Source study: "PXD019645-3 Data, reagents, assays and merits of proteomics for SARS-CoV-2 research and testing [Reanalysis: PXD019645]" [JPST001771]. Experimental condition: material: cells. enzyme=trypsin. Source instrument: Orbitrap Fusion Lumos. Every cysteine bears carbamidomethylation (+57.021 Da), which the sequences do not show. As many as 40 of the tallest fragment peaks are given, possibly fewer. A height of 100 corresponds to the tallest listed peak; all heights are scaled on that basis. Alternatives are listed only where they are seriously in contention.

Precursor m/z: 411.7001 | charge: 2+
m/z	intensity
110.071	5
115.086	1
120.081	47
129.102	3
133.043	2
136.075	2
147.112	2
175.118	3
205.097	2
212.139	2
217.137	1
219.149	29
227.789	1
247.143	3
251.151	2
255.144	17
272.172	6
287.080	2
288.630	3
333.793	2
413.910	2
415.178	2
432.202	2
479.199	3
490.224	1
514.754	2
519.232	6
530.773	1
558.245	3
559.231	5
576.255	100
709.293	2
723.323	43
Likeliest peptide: VFGSCPR (confidence 0.99)
Chemical formula: C35H55N11O10S | Theoretical neutral mass: 821.3854 Da | Bonds covered: 6 of 6 | Neutral mass: 821.386 Da
Explained peaks:
  120.08 Imm-F
  133.04 Imm-C(cam)
  175.12 y1+
  205.10 internal FG
  219.15 a2+
  247.14 b2+
  255.14 y2-NH3+
  272.17 y2+
  288.63 y5++
  415.18 y3-NH3+
  432.20 y3+
  519.23 y4+
  558.25 y5-H2O+
  559.23 y5-NH3+
  576.26 y5+
  723.32 y6+